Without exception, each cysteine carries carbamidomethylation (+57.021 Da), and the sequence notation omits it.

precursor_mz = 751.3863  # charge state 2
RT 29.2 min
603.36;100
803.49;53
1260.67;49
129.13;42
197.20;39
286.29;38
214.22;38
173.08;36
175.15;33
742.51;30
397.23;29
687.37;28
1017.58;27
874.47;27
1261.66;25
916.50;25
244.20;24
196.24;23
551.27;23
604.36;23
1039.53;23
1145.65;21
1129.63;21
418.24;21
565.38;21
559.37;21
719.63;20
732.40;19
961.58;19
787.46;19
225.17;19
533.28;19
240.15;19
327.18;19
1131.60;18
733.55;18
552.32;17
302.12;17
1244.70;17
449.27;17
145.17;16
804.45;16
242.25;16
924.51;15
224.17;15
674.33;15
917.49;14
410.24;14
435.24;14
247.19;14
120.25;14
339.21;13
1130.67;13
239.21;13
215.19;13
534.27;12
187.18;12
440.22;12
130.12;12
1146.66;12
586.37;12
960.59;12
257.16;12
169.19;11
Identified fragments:
  175.15 y1
  214.22 a2
  224.17 b2-H2O
  225.17 b2-NH3
  242.25 b2
  339.21 b3-H2O
  397.23 b4-NH3
  418.24 y3-NH3
  435.24 y3
  586.37 b6
  603.36 y5
  604.36 y5 isotope
  687.37 y13++
  732.40 y6
  742.51 p-H2O++
  803.49 y7
  804.45 y7 isotope
  916.50 y8
  917.49 y8 isotope
  1017.58 y9
  1039.53 a11
  1145.65 y11
  1260.67 y12
  1261.66 y12 isotope
Likeliest peptide: QLN(deam)GATIAEPAPYR
Probability: 90%
Error: +0.5 ppm
Explained intensity: 47%
Bonds covered: 10 of 13
Protein's organism: Escherichia coli
Precursor neutral mass: 1500.758 Da

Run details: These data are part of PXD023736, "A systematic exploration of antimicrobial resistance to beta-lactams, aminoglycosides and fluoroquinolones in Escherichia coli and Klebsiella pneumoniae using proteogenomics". This one is from Escherichia coli. Overnight Mueller-Hinton II broth cultures pelleted; lysis in deoxycholate buffer with heat and sonication, reduction, alkylation, acetone precipitation, trypsin digestion; nano-LC C18 90-min gradient, Orbitrap Fusion Lumos DDA, HCD with ion trap MS/MS. Experimental condition: material: cell pellet; medium: Mueller-Hinton II broth; time: overnight culture. Enzymatic digestion was performed using trypsin. Recorded with HCD fragmentation (instrument: Orbitrap Fusion Lumos). Fragments were measured at unit resolution, so match them within 0.5 m/z.